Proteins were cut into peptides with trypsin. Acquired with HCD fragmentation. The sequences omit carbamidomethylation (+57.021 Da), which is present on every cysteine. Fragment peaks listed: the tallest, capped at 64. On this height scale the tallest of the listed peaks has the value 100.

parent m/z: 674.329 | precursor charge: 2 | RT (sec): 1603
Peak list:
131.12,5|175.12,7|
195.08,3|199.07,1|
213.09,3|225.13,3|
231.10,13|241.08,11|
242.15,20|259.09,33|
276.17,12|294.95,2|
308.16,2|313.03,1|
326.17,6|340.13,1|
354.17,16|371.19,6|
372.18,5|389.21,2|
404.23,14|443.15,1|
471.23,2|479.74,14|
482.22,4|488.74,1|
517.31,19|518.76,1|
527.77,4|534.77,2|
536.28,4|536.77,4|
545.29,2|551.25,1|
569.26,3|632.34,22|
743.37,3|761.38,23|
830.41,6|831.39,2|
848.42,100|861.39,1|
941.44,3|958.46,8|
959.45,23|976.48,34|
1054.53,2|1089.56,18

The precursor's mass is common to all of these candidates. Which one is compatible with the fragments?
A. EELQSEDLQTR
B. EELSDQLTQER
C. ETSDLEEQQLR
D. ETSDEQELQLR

Option A. How many b and y ions match? 13 for A, 7 for B, 2 for C and 2 for D.

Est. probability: 0.99
Marked peaks: 175.12 -> y1, 231.10 -> a2, 241.08 -> b2-H2O, 242.15 -> internal LQ, 259.09 -> b2, 276.17 -> y2, 308.16 -> y5-NH3 2+, 354.17 -> b3-H2O, 371.19 -> internal ELQ, 372.18 -> b3, 404.23 -> y3, 479.74 -> y8-H2O 2+, 482.22 -> b4-H2O, 488.74 -> y8 2+, 517.31 -> y4, 536.28 -> y9-H2O 2+, 536.77 -> y9-NH3 2+, 545.29 -> y9 2+, 569.26 -> b5-H2O, 632.34 -> y5, 743.37 -> y6-H2O, 761.38 -> y6, 830.41 -> y7-H2O, 831.39 -> y7-NH3, 848.42 -> y7, 958.46 -> y8-H2O, 959.45 -> y8-NH3, 976.48 -> y8, 1089.56 -> y9